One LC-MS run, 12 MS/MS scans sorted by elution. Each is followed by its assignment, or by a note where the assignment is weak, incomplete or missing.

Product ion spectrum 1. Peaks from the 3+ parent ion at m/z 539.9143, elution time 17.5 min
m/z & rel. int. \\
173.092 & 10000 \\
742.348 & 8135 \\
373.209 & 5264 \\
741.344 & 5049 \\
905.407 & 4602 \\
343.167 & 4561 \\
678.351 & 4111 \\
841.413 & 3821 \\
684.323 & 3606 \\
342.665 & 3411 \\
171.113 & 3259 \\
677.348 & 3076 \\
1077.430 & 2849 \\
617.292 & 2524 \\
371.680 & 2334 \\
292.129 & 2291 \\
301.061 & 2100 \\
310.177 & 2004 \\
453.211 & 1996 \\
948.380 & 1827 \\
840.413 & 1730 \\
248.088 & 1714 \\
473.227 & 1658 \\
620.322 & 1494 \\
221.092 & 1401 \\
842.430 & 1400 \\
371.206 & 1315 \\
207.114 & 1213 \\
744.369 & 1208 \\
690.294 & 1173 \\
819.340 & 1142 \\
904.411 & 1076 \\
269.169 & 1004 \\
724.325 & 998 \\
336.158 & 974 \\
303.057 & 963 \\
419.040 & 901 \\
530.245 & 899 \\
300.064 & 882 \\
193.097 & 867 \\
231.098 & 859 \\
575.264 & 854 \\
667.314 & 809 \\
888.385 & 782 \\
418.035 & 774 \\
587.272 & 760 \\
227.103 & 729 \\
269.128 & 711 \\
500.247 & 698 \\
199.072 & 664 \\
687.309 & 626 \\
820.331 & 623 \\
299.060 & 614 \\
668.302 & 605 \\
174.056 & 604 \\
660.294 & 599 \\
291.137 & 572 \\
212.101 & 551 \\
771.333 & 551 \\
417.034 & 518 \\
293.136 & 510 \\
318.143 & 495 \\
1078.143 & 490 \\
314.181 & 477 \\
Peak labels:
171.113 b2
373.209 y3
575.264 y5
660.294 y10++
690.294 y6
724.325 y12++
819.340 y7
948.380 y8
1077.430 y9
Best candidate: AVAGK(gg)EEEDSDPEK
Confidence: 99%

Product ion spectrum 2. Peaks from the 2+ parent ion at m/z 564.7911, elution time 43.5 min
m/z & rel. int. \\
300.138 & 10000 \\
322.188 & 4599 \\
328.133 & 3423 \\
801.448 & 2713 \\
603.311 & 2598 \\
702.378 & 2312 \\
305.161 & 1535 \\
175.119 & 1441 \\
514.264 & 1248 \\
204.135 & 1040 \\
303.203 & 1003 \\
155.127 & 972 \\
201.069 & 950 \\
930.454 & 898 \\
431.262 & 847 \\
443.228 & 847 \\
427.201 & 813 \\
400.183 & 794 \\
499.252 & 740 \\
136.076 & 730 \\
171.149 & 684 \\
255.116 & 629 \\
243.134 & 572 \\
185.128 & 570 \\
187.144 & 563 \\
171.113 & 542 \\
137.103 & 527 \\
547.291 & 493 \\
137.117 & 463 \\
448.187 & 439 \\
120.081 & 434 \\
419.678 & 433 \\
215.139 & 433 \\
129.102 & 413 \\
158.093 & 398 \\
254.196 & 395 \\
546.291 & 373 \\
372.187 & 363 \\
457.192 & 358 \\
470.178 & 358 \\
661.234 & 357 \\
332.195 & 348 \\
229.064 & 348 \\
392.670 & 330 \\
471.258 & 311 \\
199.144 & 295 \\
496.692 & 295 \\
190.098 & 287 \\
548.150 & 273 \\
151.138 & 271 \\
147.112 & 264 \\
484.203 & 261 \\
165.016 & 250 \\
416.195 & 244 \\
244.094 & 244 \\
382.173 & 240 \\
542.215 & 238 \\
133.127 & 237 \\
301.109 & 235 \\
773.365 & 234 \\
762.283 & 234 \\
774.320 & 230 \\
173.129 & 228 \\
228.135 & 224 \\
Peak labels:
129.102 y1-H2O
147.112 y1
171.113 int. AV
171.149 int. VV-CO
199.144 int. VV
201.069 a1
204.135 y2
228.135 int. GAV
244.094 int. DGA
300.138 a2
303.203 y3
328.133 b2
427.201 b3
431.262 y5
546.291 y6
603.311 y7
702.378 y8
801.448 y9
Best candidate: C[+125.0477]VVVGDGAVGK
Confidence: 90%

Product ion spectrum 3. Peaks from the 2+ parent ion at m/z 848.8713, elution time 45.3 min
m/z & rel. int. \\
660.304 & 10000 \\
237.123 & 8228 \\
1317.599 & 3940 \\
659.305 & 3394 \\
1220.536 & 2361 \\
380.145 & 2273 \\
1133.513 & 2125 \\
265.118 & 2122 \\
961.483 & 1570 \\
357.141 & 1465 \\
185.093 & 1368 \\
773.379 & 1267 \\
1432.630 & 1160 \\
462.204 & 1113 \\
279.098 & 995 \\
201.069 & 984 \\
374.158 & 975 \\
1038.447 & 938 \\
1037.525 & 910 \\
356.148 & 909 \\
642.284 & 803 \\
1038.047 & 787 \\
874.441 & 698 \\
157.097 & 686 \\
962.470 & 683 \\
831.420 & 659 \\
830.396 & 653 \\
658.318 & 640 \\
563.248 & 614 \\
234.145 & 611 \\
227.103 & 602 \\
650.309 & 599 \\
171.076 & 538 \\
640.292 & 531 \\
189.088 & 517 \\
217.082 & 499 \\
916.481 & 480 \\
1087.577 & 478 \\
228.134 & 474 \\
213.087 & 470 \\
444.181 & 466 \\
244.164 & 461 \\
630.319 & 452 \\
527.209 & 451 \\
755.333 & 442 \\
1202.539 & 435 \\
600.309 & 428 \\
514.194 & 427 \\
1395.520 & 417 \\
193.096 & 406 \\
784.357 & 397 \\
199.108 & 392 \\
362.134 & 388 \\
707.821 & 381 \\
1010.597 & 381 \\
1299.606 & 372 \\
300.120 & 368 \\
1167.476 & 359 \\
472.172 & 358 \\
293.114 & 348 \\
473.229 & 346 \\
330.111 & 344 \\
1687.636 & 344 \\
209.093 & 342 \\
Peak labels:
157.097 int. PS-CO
171.076 int. ST-H2O
185.093 int. PS
189.088 int. ST
199.108 int. PT
213.087 int. DP
234.145 y2
237.123 a2
265.118 b2
279.098 int. YD
300.120 int. DPS
330.111 int. TC[+125.0477]
357.141 int. DPSG
362.134 b3-H2O
380.145 b3
462.204 y3
514.194 int. PTC[+125.0477]S
563.248 y4
642.284 y5-H2O
659.305 y12++
660.304 y5
707.821 y13-H2O++
773.379 y6
874.441 y7
1133.513 y10
1202.539 y11-H2O
1220.536 y11
1299.606 y12-H2O
1317.599 y12
1432.630 y13
Best candidate: TYDPSGDSTLPTC[+125.0477]SK
Confidence: 90%

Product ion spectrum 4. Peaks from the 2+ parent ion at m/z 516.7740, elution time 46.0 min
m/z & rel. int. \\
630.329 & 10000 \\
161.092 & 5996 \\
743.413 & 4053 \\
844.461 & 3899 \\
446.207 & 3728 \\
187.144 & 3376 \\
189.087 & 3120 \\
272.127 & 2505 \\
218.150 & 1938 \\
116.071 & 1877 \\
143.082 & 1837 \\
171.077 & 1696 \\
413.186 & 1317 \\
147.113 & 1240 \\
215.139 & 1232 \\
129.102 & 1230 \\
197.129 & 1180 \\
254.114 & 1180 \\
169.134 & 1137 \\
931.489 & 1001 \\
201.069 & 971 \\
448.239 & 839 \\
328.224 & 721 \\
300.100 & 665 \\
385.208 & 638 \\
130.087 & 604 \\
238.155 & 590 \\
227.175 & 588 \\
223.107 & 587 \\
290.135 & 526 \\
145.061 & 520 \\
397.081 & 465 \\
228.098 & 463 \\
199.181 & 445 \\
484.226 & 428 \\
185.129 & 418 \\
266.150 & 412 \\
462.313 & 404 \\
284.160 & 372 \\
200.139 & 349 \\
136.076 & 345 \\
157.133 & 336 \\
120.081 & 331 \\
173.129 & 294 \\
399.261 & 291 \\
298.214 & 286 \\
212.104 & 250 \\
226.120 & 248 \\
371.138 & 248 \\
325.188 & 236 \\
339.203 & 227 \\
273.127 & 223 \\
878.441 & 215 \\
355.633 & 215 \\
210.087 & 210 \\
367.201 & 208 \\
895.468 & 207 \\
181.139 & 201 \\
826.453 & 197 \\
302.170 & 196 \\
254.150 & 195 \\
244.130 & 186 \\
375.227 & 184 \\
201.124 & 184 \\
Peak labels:
129.102 y1-H2O
130.087 y1-NH3
147.113 y1
157.133 int. LA-CO
161.092 a2
171.077 b2-H2O
185.129 int. LA
187.144 int. TI-CO
189.087 b2
197.129 int. TI-H2O
199.181 int. IL-CO
200.139 y2-H2O
201.124 y2-NH3
215.139 int. TI
218.150 y2
227.175 int. IL
272.127 b3-H2O
284.160 int. STI-H2O
290.135 b3
298.214 int. ILA
300.100 int. AC[+125.0477]
302.170 int. STI
328.224 int. TIL
371.138 int. AC[+125.0477]A
385.208 b4-H2O
399.261 int. TILA
413.186 int. LAC[+125.0477]
446.207 y3
484.226 int. LAC[+125.0477]A
630.329 y5
743.413 y6
826.453 y7-H2O
844.461 y7
931.489 y8
Best candidate: TSTILAC[+125.0477]AK
Confidence: 90%

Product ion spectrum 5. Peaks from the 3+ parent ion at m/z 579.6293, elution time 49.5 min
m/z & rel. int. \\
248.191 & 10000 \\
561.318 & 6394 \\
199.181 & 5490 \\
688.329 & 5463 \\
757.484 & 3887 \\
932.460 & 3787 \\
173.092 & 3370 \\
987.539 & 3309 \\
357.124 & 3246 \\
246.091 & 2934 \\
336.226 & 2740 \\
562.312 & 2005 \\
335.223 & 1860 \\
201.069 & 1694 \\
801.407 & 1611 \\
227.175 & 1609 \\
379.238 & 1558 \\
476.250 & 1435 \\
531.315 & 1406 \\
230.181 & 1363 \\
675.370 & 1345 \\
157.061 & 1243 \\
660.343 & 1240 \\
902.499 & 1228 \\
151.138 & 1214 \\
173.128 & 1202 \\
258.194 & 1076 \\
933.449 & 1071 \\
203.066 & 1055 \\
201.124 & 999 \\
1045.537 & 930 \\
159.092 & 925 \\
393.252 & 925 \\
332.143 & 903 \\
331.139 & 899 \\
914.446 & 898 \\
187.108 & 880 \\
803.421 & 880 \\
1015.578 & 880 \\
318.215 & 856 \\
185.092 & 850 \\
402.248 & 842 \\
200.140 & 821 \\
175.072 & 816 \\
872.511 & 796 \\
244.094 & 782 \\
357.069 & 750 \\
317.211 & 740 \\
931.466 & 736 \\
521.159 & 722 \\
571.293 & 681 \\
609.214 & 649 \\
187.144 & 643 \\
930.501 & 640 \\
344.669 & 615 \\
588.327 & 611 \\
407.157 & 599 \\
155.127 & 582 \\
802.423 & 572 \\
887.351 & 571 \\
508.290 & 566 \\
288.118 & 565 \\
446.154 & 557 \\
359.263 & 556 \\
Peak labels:
175.072 a2
203.066 b2
359.263 y3
446.154 b4
508.290 y8++
531.315 y5
609.214 b5
660.343 y6
902.499 y7
1015.578 y8
Best candidate: SDQDYILK(gg)EGDLVK
Confidence: 60%
Also possible: SDQDYILKEGDLVK(gg) (prob. 30%)
Too few site-determining ions to place the modification firmly.

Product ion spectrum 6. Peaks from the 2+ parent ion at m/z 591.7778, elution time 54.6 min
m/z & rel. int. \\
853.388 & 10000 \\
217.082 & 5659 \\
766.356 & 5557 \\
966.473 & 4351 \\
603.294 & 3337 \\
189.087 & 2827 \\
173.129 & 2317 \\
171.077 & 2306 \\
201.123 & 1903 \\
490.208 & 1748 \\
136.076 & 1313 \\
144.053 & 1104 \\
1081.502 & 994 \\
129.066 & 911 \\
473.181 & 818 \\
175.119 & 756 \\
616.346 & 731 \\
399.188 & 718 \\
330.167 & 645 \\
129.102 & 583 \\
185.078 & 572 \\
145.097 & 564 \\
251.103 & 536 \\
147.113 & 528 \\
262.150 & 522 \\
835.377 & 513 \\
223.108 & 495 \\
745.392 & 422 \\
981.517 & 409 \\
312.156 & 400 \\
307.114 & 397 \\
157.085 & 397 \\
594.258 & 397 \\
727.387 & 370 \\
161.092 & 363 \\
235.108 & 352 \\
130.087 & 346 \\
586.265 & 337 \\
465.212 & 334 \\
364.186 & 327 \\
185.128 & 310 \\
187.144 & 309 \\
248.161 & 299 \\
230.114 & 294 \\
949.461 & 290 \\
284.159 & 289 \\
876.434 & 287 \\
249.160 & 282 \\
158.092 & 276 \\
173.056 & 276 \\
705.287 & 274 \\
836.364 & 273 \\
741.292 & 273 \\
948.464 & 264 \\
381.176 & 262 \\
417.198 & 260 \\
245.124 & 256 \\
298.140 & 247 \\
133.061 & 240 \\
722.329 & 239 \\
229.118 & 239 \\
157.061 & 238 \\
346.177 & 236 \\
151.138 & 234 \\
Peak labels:
136.076 imm(Y)
158.092 y1-NH3
173.129 int. LS-CO
175.119 y1
189.087 a2
201.123 int. LS
217.082 b2
223.108 int. SY-CO
229.118 int. DL
245.124 y2-NH3
251.103 int. SY
262.150 y2
312.156 b3-H2O
330.167 b3
346.177 int. LSY-H2O
364.186 int. LSY
399.188 b4-H2O
417.198 b4
473.181 y3-NH3
490.208 y3
586.265 y4-NH3
603.294 y4
766.356 y5
835.377 y6-H2O
836.364 y6-NH3
853.388 y6
948.464 y7-H2O
949.461 y7-H2O M+1
966.473 y7
1081.502 y8
Best candidate: TDLSYLC[+125.0477]SR
Confidence: 90%

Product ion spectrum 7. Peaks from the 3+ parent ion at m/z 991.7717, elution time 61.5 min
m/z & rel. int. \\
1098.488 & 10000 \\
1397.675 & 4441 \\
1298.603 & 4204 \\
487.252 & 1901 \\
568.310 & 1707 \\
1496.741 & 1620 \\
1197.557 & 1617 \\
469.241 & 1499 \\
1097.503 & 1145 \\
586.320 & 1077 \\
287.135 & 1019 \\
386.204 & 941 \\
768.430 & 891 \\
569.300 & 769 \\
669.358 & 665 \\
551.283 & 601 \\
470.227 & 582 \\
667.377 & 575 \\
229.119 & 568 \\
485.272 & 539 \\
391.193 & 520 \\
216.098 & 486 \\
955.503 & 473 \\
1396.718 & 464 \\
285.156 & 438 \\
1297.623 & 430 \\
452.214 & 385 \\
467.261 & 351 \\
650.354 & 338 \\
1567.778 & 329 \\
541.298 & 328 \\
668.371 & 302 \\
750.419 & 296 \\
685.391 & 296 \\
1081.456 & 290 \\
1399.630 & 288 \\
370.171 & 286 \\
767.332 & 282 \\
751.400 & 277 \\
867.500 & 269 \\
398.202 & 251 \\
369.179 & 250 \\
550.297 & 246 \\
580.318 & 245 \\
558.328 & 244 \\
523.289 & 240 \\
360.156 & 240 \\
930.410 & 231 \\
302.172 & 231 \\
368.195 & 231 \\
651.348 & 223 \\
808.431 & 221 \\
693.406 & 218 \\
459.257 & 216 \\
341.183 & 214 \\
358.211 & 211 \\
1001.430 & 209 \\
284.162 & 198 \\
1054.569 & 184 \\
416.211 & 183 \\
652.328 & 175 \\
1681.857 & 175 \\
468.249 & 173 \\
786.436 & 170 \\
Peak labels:
229.119 b2
360.156 b3
569.300 y8-H2O++
580.318 y3
693.406 y4
808.431 y5
955.503 y6
1054.569 y7
Best candidate: VEMAPLNEEDDEDEDSTVFDIK(gg)YR
Confidence: 90%
Likely interfering peptide: TVTNAVVTVPAYFNDSQR, 2+, precursor 991.50. Ions: b3 302.172, b5 487.252, b6 586.320, b7 685.391, b8 786.436, y9 1097.503, y11 1297.623

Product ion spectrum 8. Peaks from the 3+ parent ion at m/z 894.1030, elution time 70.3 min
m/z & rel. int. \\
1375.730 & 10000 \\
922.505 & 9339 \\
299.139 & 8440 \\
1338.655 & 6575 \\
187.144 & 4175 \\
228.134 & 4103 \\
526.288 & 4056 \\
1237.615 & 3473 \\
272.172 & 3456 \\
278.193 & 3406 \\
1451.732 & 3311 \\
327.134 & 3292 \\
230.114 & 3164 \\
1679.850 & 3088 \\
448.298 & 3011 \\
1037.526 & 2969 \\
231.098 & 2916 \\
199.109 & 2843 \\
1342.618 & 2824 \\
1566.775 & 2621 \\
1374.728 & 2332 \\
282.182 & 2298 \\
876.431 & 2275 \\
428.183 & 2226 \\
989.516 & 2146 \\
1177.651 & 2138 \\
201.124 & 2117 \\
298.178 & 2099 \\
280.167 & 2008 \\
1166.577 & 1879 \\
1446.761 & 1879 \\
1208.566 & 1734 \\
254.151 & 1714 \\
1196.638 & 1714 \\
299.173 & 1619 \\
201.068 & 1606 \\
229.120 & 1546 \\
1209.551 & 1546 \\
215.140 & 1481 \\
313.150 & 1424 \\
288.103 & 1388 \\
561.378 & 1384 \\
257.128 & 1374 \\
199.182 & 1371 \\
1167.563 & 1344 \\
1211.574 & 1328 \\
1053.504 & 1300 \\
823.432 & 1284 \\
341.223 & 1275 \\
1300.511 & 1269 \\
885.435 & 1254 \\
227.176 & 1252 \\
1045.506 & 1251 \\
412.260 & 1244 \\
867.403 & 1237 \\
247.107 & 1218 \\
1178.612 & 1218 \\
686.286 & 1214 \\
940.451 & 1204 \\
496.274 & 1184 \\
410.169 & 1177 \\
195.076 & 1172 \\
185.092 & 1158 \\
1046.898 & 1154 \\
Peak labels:
280.167 int. PTV-H2O
298.178 int. PTV
299.139 a2
327.134 b2
410.169 b3-H2O
428.183 b3
496.274 y4
526.288 int. PTVLD
686.286 b5-H2O
922.505 y7
1037.526 y8
1166.577 y9
1209.551 b20-NH3++
1211.574 b10-H2O
1237.615 y10
1338.655 y11
1451.732 y12
1566.775 y13
1679.850 y14
Best candidate: YYTEFPTVLDITAEDPSK(gg)SYVK
Confidence: 98%

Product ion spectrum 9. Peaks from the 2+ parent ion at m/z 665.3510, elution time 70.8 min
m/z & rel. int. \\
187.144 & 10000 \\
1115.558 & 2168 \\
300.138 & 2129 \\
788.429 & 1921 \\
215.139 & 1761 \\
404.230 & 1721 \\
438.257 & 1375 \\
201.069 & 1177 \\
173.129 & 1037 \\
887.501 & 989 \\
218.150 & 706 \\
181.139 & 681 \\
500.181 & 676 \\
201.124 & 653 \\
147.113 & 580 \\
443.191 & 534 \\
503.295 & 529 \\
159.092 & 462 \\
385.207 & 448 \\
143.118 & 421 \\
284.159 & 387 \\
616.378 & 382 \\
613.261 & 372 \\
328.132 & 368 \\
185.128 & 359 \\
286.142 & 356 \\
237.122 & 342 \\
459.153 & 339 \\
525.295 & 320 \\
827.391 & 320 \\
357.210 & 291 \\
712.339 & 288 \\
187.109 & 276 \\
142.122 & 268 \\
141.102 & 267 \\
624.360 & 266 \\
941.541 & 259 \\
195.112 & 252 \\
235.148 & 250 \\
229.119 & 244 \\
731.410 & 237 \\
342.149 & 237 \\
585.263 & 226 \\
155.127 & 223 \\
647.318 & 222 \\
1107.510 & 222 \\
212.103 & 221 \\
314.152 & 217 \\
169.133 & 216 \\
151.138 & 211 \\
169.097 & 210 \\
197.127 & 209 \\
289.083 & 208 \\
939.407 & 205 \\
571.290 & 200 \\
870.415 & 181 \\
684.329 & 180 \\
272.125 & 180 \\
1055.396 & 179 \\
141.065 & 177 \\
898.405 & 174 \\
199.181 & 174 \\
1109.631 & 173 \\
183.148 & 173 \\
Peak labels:
147.113 y1
159.092 imm(W)
187.144 a2
197.127 b2-H2O
201.124 y2-NH3
215.139 b2
218.150 y2
229.119 int. DI
272.125 int. VGD
286.142 int. GDI
300.138 int. C[+125.0477]V-CO
314.152 int. IC[+125.0477]-CO
328.132 int. C[+125.0477]V
342.149 int. IC[+125.0477]
385.207 int. VGDI
404.230 y3
443.191 b3
500.181 int. C[+125.0477]VGD
503.295 y4
616.378 y5
731.410 y6
788.429 y7
827.391 b7
887.501 y8
1115.558 y9
Best candidate: TIC[+125.0477]VGDIVWAK
Confidence: 90%

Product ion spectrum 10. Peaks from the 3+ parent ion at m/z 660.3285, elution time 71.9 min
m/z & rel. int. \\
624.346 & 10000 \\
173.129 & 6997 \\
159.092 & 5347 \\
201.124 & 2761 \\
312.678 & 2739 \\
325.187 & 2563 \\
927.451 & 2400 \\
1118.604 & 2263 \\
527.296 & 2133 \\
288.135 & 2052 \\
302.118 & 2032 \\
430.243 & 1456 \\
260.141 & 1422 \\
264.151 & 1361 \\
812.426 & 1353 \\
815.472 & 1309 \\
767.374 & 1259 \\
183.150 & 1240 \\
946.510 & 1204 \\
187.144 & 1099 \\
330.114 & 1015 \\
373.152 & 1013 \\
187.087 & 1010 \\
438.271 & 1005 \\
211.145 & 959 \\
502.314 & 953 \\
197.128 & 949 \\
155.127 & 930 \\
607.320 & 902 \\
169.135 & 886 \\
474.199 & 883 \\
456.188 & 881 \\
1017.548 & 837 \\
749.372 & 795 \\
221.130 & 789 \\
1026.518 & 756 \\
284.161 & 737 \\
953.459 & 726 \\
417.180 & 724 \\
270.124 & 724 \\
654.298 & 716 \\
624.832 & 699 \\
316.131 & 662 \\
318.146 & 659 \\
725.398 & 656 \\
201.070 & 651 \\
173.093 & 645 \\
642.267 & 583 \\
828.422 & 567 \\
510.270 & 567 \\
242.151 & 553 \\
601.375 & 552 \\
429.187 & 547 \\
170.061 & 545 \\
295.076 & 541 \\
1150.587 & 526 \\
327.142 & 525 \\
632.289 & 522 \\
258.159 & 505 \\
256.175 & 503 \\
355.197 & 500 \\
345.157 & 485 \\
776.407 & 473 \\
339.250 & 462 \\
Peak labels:
159.092 imm(W)
169.135 int. PV-CO
197.128 int. PV
242.151 int. QL
258.159 y2-H2O
264.151 y5++
302.118 a2
312.678 y6++
325.187 int. PVQ
330.114 b2
430.243 y4
438.271 int. PVQL
510.270 y5-NH3
527.296 y5
607.320 y6-NH3
624.346 y6
654.298 b5
725.398 y7
749.372 b6-H2O
767.374 b6
812.426 y8
927.451 y9
953.459 b7
1026.518 y10
Best candidate: TC[+125.0477]PVQLWVDSTPPPGTR
Confidence: 90%

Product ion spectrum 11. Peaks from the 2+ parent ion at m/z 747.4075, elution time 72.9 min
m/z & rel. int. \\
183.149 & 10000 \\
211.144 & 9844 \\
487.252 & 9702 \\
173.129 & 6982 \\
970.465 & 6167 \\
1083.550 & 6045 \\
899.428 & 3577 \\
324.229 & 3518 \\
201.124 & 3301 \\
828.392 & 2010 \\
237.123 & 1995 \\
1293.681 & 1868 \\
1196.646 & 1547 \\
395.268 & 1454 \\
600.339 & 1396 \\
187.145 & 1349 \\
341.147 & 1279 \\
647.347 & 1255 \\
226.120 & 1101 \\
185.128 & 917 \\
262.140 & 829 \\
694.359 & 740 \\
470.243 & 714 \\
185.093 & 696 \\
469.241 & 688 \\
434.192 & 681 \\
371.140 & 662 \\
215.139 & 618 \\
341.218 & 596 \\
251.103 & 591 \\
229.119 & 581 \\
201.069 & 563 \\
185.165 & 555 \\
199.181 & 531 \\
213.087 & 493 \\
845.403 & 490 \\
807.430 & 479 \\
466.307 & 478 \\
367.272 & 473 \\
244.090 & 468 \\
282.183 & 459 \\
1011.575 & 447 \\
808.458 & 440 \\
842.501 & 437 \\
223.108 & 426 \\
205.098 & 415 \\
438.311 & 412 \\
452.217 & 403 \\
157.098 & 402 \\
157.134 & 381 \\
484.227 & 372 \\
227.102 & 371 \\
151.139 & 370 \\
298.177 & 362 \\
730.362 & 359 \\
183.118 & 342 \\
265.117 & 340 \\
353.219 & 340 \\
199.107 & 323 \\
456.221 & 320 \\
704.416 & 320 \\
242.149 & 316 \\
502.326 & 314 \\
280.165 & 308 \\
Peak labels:
157.134 int. LA-CO
173.129 a2
183.149 int. PL-CO
185.128 int. LA
201.124 b2
211.144 int. PL
226.120 int. PQ
262.140 y2
280.165 b3-H2O
298.177 b3
324.229 int. PLL
341.147 int. PQD
371.140 int. AAC[+125.0477]
395.268 int. PLLA
469.241 y4-H2O
487.252 y4
600.339 y5
647.347 y11++
694.359 int. PLLAAC[+125.0477]
828.392 y6
899.428 y7
970.465 y8
1083.550 y9
1196.646 y10
1293.681 y11
Best candidate: TVPLLAAC[+125.0477]LPQDK
Confidence: 90%

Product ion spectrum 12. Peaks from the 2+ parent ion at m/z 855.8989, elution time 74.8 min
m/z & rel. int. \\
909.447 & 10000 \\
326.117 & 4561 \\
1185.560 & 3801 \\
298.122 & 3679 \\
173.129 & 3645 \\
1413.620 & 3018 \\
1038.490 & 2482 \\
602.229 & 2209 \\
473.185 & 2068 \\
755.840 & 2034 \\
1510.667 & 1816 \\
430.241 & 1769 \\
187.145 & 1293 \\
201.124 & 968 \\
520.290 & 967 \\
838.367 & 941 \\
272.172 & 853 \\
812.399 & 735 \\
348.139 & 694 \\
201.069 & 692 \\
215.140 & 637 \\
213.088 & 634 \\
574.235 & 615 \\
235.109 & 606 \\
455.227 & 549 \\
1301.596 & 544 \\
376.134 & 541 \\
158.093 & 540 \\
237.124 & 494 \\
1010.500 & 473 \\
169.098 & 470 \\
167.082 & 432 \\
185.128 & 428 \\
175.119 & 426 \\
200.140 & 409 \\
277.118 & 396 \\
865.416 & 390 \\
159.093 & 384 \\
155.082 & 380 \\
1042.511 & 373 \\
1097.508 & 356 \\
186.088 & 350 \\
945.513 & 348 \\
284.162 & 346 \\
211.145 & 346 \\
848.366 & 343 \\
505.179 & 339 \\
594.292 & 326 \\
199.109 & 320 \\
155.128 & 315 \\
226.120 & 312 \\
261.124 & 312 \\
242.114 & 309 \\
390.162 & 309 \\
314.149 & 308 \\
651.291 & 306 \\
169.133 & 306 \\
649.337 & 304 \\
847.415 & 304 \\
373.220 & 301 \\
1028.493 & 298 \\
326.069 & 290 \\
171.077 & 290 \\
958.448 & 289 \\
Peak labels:
158.093 y1-NH3
173.129 a2
175.119 y1
199.109 int. TP
201.124 b2
211.145 int. LP
261.124 int. PY
272.172 y2
277.118 int. FE
298.122 int. PC[+125.0477]-CO
326.117 int. PC[+125.0477]
348.139 int. C[+125.0477]F-CO
373.220 y3
376.134 int. C[+125.0477]F
455.227 y7++
473.185 int. PC[+125.0477]F
505.179 int. C[+125.0477]FE
520.290 y4
602.229 int. PC[+125.0477]FE
649.337 y5
755.840 y11++
812.399 y6
909.447 y7
1038.490 y8
1185.560 y9
1413.620 y10
1510.667 y11
Best candidate: SLPC[+125.0477]FEPYEFTPR
Confidence: 90%

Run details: The sample was taken from Homo sapiens. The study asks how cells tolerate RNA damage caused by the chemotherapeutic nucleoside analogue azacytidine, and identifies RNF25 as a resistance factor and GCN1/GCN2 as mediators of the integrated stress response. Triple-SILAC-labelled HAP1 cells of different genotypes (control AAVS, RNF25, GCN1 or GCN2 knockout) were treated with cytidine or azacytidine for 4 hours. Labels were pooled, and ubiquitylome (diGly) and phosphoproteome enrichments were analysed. Sample details: strain: HAP1; material: cells; dose: 5 µM; time: 4 hours; extract: diGly (ubiquitin remnant) peptide enrichment. The digestion used trypsin. Fragmentation: HCD; instrument: Q Exactive Plus.